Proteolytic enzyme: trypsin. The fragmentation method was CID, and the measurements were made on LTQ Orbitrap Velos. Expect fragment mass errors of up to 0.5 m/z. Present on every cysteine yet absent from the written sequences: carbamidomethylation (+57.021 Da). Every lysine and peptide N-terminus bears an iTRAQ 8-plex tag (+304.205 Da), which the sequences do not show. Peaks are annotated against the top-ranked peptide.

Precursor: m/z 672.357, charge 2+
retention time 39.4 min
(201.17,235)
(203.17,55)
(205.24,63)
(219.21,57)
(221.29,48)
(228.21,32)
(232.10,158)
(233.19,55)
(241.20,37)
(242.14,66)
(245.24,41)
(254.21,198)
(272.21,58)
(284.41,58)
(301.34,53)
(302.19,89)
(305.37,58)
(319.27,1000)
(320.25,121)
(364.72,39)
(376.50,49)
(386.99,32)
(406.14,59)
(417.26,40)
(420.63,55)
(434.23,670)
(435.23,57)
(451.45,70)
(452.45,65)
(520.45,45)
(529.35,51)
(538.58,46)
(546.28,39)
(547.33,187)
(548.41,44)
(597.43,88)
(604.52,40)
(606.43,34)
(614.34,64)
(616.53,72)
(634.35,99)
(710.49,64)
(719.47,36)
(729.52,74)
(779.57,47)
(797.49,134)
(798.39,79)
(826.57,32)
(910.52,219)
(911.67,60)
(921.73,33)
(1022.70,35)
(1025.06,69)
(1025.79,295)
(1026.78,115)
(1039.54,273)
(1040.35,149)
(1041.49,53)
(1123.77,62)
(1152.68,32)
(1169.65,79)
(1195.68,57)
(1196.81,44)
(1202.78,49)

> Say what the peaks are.
y(2)-17 245.24; y(3)-17 302.19; y(3) 319.27; y(4)-17 417.26; y(4) or b(1) 434.23; b(2)-18 529.35; b(2) 547.33; b(2) isotope 548.41; y(5) 597.43; a(3) 606.43; b(3)-18 616.53; b(3) 634.35; y(6) 710.49; a(4) 719.47; b(4)-18 729.52; y(7) 797.49; y(7) isotope 798.39; y(8) or b(5) 910.52; b(6) 1025.79; b(6) isotope 1026.78; b(8) 1169.65

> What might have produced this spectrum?
ELSLYDGSR (99%)

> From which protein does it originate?
von Willebrand factor A domain-containing protein 8 (Vwa8, A0A0G2K3W1, Rattus norvegicus), residues 534 to 542 (not unique: other genes encoding it, 1).

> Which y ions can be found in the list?
y3, y5, y6 and y7.

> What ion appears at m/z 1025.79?
The m/z 1025.79 peak is b(6), meaning the first 6 residues (ELSLYD), charge 1+.